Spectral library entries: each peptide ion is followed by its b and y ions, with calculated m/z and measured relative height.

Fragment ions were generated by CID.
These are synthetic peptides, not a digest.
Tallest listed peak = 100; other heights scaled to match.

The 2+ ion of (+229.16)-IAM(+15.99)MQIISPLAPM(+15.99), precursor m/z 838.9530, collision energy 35
1414.800|100 b11
1046.594|44 b7
1133.626|44 b8
263.106|41 y2
544.280|33 y5
631.312|28 y6
1343.763|13 b10
334.143|8 y3
933.510|7 b6
414.291|5 b2
744.396|5 y7
343.254|4 b1
692.367|4 b4
820.426|3 b5
1116.579|3 y10
857.480|2 y8
561.327|1 b3

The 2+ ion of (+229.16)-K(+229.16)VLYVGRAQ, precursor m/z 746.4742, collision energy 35
637.921|100 b7²⁺
673.440|85 b8²⁺
693.368|52 y6
587.428|45 b1
905.520|33 y8
686.497|29 b2
559.871|26 b6²⁺
531.360|24 b5²⁺
530.305|22 y5
962.644|22 b4
799.581|19 b3
481.826|18 b4²⁺
806.452|18 y7
1061.712|17 b5
431.236|14 y4
1118.734|8 b6
1345.872|5 b8
374.215|2 y3
403.730|2 y7²⁺
1274.835|1 b7

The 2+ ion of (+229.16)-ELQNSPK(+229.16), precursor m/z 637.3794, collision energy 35
473.328|100 y2
359.213|60 b1
801.430|60 b5
915.546|59 y6
472.297|52 b2
600.355|47 b3
714.398|44 b4
674.403|42 y4
802.462|40 y5
376.276|37 y1
560.361|29 y3
898.483|15 b6
337.705|1 y4²⁺

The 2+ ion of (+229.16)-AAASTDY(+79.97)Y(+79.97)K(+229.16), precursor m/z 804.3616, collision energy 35
746.388|100 b6
443.282|35 b3
862.335|31 y3
1165.442|19 y6
372.244|18 b2
301.207|15 b1
1236.479|13 y7
1078.410|12 y5
530.314|11 b4
1307.516|9 y8
376.276|6 y1
631.361|6 b5
977.362|6 y4
619.305|4 y2
989.418|3 b7
1232.448|3 b8
539.708|1 y5²⁺
618.743|1 y7²⁺
654.262|1 y8²⁺

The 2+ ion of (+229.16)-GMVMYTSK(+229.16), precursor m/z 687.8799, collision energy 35
858.459|100 y5
517.301|74 b3
727.419|67 y4
648.341|66 b4
418.232|62 b2
564.355|55 y3
957.528|55 y6
811.404|42 b5
463.308|34 y2
376.276|29 y1
912.452|26 b6
287.192|20 b1
1088.568|16 y7
999.484|13 b7

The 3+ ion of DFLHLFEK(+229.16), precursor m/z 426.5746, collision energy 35
508.311|100 y6²⁺
451.768|45 y5²⁺
376.276|41 y1
263.103|26 b2
505.318|23 y2
387.203|20 b6²⁺
383.239|11 y4²⁺
253.163|4 y2²⁺
326.697|4 y3²⁺
513.246|3 b4
626.330|3 b5
652.387|2 y3
773.398|2 b6
581.845|1 y7²⁺